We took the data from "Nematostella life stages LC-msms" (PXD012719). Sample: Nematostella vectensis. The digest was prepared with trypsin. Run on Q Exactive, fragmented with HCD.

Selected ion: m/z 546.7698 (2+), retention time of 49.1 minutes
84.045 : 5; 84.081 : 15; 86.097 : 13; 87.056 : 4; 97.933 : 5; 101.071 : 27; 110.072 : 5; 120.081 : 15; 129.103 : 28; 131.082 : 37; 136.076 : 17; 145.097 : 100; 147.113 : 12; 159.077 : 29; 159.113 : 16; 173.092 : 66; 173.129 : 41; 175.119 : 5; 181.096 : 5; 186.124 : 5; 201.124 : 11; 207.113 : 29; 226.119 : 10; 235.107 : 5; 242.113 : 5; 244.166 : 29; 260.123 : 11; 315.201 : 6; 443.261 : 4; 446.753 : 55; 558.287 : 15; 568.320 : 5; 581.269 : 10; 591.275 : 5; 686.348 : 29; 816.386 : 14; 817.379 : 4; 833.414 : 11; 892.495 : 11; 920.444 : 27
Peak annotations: 84.045 (Imm-Q-NH3), 84.081 (Imm-K-NH3), 101.071 (Imm-Q), 120.081 (Imm-F), 129.103 (y(1)-H2O), 131.082 (int(AS-CO)), 145.097 (a(2)), 147.113 (y(1)), 159.077 (int(AS)), 173.092 (b(2)), 207.113 (int(SF-CO)), 235.107 (int(SF)), 242.113 (b(3)-H2O), 244.166 (y(2)), 260.123 (b(3)), 315.201 (y(3)), 443.261 (y(4)), 558.287 (y(5)), 686.348 (y(6)), 816.386 (y(7)-NH3), 833.414 (y(7)), 920.444 (y(8))
Interpretation: TASFQDQAPK
Confidence: near certain
Elemental formula: C47H73N13O17; Bond coverage: 8 of 9; Precursor neutral mass: 1091.525 Da